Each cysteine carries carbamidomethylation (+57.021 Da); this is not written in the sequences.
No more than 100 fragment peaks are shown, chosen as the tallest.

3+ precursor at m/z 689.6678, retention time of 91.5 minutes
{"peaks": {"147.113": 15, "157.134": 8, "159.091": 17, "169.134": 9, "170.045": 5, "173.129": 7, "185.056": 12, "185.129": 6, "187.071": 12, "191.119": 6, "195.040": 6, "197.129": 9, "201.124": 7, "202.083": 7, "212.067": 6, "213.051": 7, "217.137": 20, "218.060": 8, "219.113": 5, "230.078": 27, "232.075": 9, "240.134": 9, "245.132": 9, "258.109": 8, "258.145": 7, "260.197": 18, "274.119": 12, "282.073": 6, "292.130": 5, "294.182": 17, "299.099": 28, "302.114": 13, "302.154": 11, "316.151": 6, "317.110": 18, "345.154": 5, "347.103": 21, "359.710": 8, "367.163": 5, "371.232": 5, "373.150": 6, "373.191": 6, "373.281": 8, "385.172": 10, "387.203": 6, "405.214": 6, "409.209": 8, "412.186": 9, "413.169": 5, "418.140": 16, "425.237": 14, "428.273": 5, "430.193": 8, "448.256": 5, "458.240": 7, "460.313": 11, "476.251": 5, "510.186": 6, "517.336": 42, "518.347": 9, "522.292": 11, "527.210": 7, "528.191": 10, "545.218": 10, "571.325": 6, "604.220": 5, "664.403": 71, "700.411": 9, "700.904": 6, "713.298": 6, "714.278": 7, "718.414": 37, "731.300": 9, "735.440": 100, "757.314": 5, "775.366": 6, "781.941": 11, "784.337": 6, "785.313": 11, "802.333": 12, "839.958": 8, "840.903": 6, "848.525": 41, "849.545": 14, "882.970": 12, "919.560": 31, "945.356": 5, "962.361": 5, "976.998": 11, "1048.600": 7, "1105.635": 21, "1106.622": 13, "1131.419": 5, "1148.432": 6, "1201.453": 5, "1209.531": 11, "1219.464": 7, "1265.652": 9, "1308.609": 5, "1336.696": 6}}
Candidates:
  DNSLDWACGEALAFGSLLK | near certain
Elemental formula: C91H139N23O30S
Intensity explained: 70%
Bonds covered: 17 of 18
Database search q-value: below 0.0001
Order taken from the database: D1-N2
Marked peaks: 147.113 is y1, 157.134 is internal-AL-CO, 159.091 is Imm-W, 173.129 is internal-SL-CO, 185.129 is internal-AL, 187.071 is internal-GE, 191.119 is internal-AF-CO, 201.124 is internal-SL, 202.083 is a2, 212.067 is b2-H2O, 213.051 is b2-NH3, 218.060 is internal-CG, 219.113 is internal-AF, 230.078 is b2, 232.075 is internal-AC, 240.134 is internal-GSL-H2O, 258.109 is internal-GEA, 258.145 is internal-GSL, 260.197 is y2, 274.119 is internal-DW-CO, 292.130 is internal-FGS, 299.099 is b3-H2O, 302.114 is internal-DW, 316.151 is internal-SLD, 317.110 is b3, 347.103 is internal-CGE, 359.710 is y7-NH3++, 371.232 is internal-GSLL, 373.150 is internal-DWA, 373.281 is y3, 405.214 is internal-FGSL, 412.186 is b4-H2O, 413.169 is b4-NH3, 418.140 is internal-ACGE, 430.193 is b4, 460.313 is y4, 517.336 is y5, 527.210 is b5-H2O, 528.191 is b5-NH3, 545.218 is b5, 664.403 is y6, 714.278 is b6-NH3, 718.414 is y7-NH3, 731.300 is b6, 735.440 is y7, 785.313 is b7-NH3, 802.333 is b7, 848.525 is y8, 919.560 is y9, 962.361 is b8, 1048.600 is y10, 1105.635 is y11, 1148.432 is b10, 1201.453 is b11-H2O, 1219.464 is b11, 1265.652 is y12, 1336.696 is y13

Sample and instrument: Protease: trypsin. Fragmentation type: HCD.